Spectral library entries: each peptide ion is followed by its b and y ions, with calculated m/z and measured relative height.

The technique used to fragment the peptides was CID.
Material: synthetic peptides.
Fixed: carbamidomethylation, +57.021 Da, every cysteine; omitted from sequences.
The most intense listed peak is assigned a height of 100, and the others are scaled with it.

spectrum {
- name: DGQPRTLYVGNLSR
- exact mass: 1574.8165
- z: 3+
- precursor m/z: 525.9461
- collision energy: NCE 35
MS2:
(173.056 2%) (b2) | (175.119 40%) (y1) | (245.143 5%) (y4++) | (262.151 12%) (y2) | (301.114 14%) (b3) | (323.188 23%) (y6++) | (328.162 5%) (b6++) | (375.235 12%) (y3)
(384.704 28%) (b7++) | (398.167 5%) (b4) | (404.719 14%) (y7++) | (461.261 7%) (y8++) | (466.235 44%) (b8++) | (489.278 30%) (y4) | (511.785 23%) (y9++) | (515.769 77%) (b9++)
(544.280 33%) (b10++) | (546.299 100%) (y5) | (554.268 7%) (b5) | (589.836 5%) (y10++) | (601.302 21%) (b11++) | (638.362 98%) (y11++) | (645.368 35%) (y6) | (655.316 5%) (b6)
(657.844 21%) (b12++) | (701.360 9%) (b13++) | (702.391 9%) (y12++) | (730.902 7%) (y13++) | (768.400 12%) (b7) | (808.431 19%) (y7) | (931.463 19%) (b8)
}

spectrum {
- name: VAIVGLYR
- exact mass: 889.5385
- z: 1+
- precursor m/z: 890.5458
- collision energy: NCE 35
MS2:
(284.197 27%) (b3) | (338.182 57%) (y2) | (383.265 12%) (b4) | (440.287 100%) (b5) | (451.266 23%) (y3) | (508.288 91%) (y4) | (553.371 59%) (b6) | (607.356 62%) (y5)
(716.434 26%) (b7) | (720.440 28%) (y6) | (791.477 28%) (y7)
}

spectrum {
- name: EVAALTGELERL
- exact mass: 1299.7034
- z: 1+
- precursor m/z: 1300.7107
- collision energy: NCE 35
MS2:
(417.246 6%) (y3) | (484.277 3%) (b5) | (530.330 25%) (y4) | (585.324 2%) (b6) | (642.346 4%) (b7) | (659.372 1%) (y5) | (716.394 6%) (y6) | (771.388 6%) (b8)
(817.441 8%) (y7) | (884.472 2%) (b9) | (930.525 8%) (y8) | (1001.563 10%) (y9) | (1013.515 5%) (b10) | (1072.600 10%) (y10) | (1169.616 100%) (b11) | (1171.668 58%) (y11)
}

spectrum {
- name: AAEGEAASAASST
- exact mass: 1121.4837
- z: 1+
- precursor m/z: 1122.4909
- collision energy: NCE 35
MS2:
(458.188 2%) (b5) | (523.236 2%) (y6) | (529.225 6%) (b6) | (594.273 2%) (y7) | (600.262 7%) (b7) | (665.310 11%) (y8) | (687.294 28%) (b8) | (758.332 53%) (b9)
(794.353 4%) (y9) | (829.369 100%) (b10) | (851.374 8%) (y10) | (916.401 72%) (b11) | (980.417 7%) (y11) | (1003.433 45%) (b12)
}

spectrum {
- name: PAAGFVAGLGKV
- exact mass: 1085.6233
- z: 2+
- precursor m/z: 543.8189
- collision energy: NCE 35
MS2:
(169.097 14%) (b2) | (240.134 14%) (b3) | (246.181 6%) (y2) | (297.156 8%) (b4) | (303.203 22%) (y3) | (416.287 18%) (y4) | (424.255 1%) (y9++) | (444.224 39%) (b5)
(473.308 32%) (y5) | (485.279 33%) (b11++) | (495.293 12%) (y11++) | (614.330 24%) (b7) | (643.414 45%) (y7) | (671.351 9%) (b8) | (784.435 37%) (b9) | (790.482 17%) (y8)
(841.457 22%) (b10) | (847.504 41%) (y9) | (918.541 100%) (y10) | (969.552 9%) (b11) | (989.578 27%) (y11)
}

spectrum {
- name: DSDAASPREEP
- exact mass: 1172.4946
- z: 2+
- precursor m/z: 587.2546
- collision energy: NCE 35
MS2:
(203.066 3%) (b2) | (318.093 8%) (b3) | (389.130 21%) (b4) | (400.680 2%) (b8++) | (428.712 3%) (y8++) | (460.167 58%) (b5) | (465.202 2%) (b9++) | (486.225 10%) (y9++)
(530.257 13%) (y4) | (547.199 57%) (b6) | (627.310 96%) (y5) | (644.252 2%) (b7) | (714.342 100%) (y6) | (785.379 41%) (y7) | (856.416 9%) (y8) | (971.443 3%) (y9)
}